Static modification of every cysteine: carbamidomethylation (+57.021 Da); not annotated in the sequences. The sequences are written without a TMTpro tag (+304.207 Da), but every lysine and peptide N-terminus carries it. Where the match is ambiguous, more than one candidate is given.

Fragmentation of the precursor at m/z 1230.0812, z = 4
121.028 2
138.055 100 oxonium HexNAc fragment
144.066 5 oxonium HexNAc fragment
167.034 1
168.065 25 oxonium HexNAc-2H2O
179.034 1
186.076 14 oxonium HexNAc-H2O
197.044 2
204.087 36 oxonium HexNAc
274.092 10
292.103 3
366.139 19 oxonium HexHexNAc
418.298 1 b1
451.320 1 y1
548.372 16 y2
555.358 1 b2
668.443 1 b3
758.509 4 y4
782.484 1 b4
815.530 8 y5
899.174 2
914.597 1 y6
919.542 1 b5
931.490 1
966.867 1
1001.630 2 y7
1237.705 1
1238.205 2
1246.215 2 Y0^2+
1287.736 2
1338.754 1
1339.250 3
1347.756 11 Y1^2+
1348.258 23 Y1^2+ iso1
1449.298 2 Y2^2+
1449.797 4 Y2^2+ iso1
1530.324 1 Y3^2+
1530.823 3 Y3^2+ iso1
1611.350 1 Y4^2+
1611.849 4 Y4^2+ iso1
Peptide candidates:
1. LHINHNNLTESVGPLPK plus an N-glycan near 2426 Da; its composition is open, probability 90%

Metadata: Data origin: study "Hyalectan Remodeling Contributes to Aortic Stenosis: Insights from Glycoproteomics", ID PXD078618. Sample origin: Homo sapiens. Conditions of this sample: material: aortic valve leaflet; extract: guanidine HCl extract, glycopeptide enriched (HILIC-Z); multiplexed groups: control valve, noncalcified and calcified regions of diseased valve, pooled reference. The protein sample was treated with trypsin for digestion. The instrument in this experiment was Orbitrap Ascend; ions were fragmented by HCD.